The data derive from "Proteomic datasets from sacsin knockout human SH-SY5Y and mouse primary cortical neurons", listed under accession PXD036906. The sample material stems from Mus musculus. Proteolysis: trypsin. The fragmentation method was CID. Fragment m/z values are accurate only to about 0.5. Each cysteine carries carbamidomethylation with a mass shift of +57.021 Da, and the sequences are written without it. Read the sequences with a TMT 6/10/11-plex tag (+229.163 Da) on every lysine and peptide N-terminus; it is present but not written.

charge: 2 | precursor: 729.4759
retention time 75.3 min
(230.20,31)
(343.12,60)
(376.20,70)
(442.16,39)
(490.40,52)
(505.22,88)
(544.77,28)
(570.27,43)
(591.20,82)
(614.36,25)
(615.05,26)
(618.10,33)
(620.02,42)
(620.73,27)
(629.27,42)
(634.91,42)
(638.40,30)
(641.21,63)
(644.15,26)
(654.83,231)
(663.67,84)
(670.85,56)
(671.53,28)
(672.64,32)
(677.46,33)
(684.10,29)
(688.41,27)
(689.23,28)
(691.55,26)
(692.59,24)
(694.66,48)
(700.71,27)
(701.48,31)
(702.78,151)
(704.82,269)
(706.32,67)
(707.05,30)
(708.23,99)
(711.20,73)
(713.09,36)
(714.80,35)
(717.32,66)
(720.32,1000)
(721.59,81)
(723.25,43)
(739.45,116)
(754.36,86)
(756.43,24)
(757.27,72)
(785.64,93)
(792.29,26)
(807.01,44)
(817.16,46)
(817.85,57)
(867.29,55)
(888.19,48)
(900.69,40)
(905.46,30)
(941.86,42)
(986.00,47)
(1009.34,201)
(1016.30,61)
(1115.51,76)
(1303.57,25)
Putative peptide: IVQALLTNK
Match confidence: very high, 99%
Calculated monoisotopic mass: 1456.9383 Da
Intensity explained: 32%
Backbone bonds with an ion: 7 of 8
Source protein: NFX1-type zinc finger-containing protein 1 (Znfx1, Q8R151)
Taxon: Mus musculus
Explained peaks:
| m/z | ion |
|---|---|
| 343.12 | b1 |
| 376.20 | y1 |
| 442.16 | b2 |
| 570.27 | b3 |
| 591.20 | y3 |
| 641.21 | b4 |
| 720.32 | prec-H2O^2+ |
| 754.36 | b5 |
| 1115.51 | y8 |